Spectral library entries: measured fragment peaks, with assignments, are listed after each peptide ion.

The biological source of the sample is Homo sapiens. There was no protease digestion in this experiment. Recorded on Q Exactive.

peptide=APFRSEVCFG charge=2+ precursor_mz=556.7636
120.076	0.294
129.102	0.036
132.102	0.111
133.043	0.160
136.075	0.039
141.102	0.079 = a2
166.086	0.427
169.097	0.078 = b2
183.149	0.036
211.144	0.040
215.139	0.057
229.155	0.035
233.148	0.120
243.133	0.041
252.068	0.050
269.095	0.267
279.134	0.056
309.157	0.050
320.125	0.050
326.116	0.245 = y3
344.677	0.040 = b6^2+
394.208	0.039 = b7^2+
428.720	0.044
472.267	0.037 = b4
499.804	0.040
585.314	0.037
617.305	0.089 = internal PFRSE
636.349	0.090
660.350	0.077 = a6
688.342	1.000 = b6
716.378	0.167
717.368	0.070
721.438	0.099
724.382	0.040
739.362	0.043
749.437	0.151
757.365	0.040
759.413	0.363 = a7
770.390	0.035 = b7-NH3
783.376	0.097
785.393	0.269
787.409	0.957 = b7
795.424	0.076
804.436	0.068
819.378	0.190
839.403	0.039
846.426	0.038
850.467	0.041
853.441	0.056
856.426	0.643
864.446	0.043
867.440	0.062
869.433	0.048
878.470	0.128
882.450	0.113
887.404	0.044
890.414	0.091 = b8
919.445	0.041
944.429	0.162 = y8
947.446	0.045
965.468	0.228
983.471	0.038
1001.467	0.115
1113.549	0.154
Chance of being right: 0.95

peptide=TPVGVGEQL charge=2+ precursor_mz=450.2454
120.079	0.298
129.066	0.118
129.102	0.119
132.102	1.000 = y1
136.075	0.190
157.097	0.103
166.086	0.093
169.133	0.171
171.113	0.100 = a2
187.071	0.182
191.102	0.101
197.128	0.322
199.108	0.122 = b2
242.150	0.187 = y2-H2O
243.134	0.419 = y2-NH3
251.047	0.160
254.150	0.107 = internal PVG
268.130	0.082
298.177	0.172 = b3
300.119	0.096
308.162	0.130
353.220	0.161 = internal PVGV
354.167	0.102
355.069	0.116
355.199	0.363 = b4
361.178	0.134
363.025	0.090
365.182	0.092
368.183	0.184
379.549	0.092
382.247	0.082
391.190	0.094
394.160	0.098
411.186	0.163
412.572	0.332
412.905	0.092
426.273	0.275 = a5
436.254	0.123 = b5-H2O
444.592	0.125
454.267	0.437 = b5
493.277	0.260 = b6-H2O
511.288	0.425 = b6
521.277	0.097
539.289	0.090
551.301	0.167
571.236	0.292
584.317	0.081
612.344	0.086
622.276	0.295
622.319	0.324 = b7-H2O
640.329	0.678 = b7
649.288	0.211
650.277	0.177
657.359	0.551
680.297	0.092
681.436	0.109
698.311	0.168
709.432	0.310
723.046	0.141
750.370	0.177 = b8-H2O
768.385	0.282 = b8
881.524	0.175
1191.697	0.358
1289.735	0.276
Chance of being right: 0.98

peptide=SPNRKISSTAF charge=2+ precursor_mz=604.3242
120.079	0.018 = F immonium
157.097	0.019 = a2
166.086	0.046 = y1
173.092	0.020
185.092	0.012 = b2
237.123	0.045 = y2
242.113	0.010
258.108	0.014
329.145	0.018
347.155	0.011 = internal SSTA
455.233	0.012 = b4
583.330	0.037 = b5
668.423	0.027 = a6
678.396	0.026 = b6-H2O
696.414	0.089 = b6
739.448	0.028
765.435	0.024 = b7-H2O
767.451	0.037
783.445	0.061 = b7
823.472	0.010
840.464	0.014
840.505	0.016
842.477	0.011 = a8
852.466	0.026 = b8-H2O
854.481	0.032
858.480	0.023
866.484	0.013
870.478	0.056 = b8
884.494	0.027
927.508	0.011
927.534	0.021
935.492	0.068
937.519	0.018
943.531	0.070 = a9
953.516	0.071 = b9-H2O
954.508	0.011
955.516	0.066
971.528	0.116 = b9
989.520	0.020
996.556	0.043
1006.540	0.075
1014.571	0.141 = a10
1024.561	0.119
1042.561	0.218 = b10
1060.573	0.069
1093.484	0.015
1120.608	0.025 = y10
1153.614	0.011
1162.624	0.014
1171.622	0.054
1177.633	0.020
1189.640	0.074
1207.640	1.000 = parent
Chance of being right: 0.99

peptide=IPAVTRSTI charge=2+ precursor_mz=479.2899
132.102	0.010 = y1
141.102	0.038 = internal PA-CO
157.097	0.048
169.097	0.071 = internal PA
173.128	0.015
183.149	0.036 = a2
185.092	0.051
211.144	0.028 = b2
254.113	0.062
268.166	0.016 = internal PAV
272.124	0.045
339.202	0.014
349.187	0.013
357.206	0.028
367.197	0.026
476.283	0.019 = y4
573.335	0.440
577.329	0.111 = y5
676.398	0.229 = y6
686.419	0.061
713.393	0.015
731.408	0.033
747.435	0.389 = y7
755.437	0.012
773.451	0.148
826.477	0.026 = b8
844.487	1.000 = y8
870.512	0.036
957.572	0.047 = parent
Chance of being right: 0.99

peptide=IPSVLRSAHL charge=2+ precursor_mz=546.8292
136.076	0.024
183.149	0.023 = a2
185.092	0.011
211.144	0.016 = b2
231.098	0.011
249.159	0.050
269.160	0.021 = y2
277.155	0.019
480.811	0.011
489.814	0.145
583.331	0.015 = y5
633.320	0.027
691.423	0.012
696.413	0.037 = y6
704.356	0.036
711.416	0.030
725.465	0.040
795.488	0.041 = y7
804.507	0.013
817.442	0.070
820.477	0.056
824.494	0.034 = b8
848.472	0.134
864.507	0.013 = y8-H2O
866.488	0.085
882.515	0.203 = y8
933.570	0.040
961.576	0.090
962.557	0.018
979.565	0.729 = y9
1074.667	0.047
1076.552	0.020
1091.705	1.000
Chance of being right: 0.99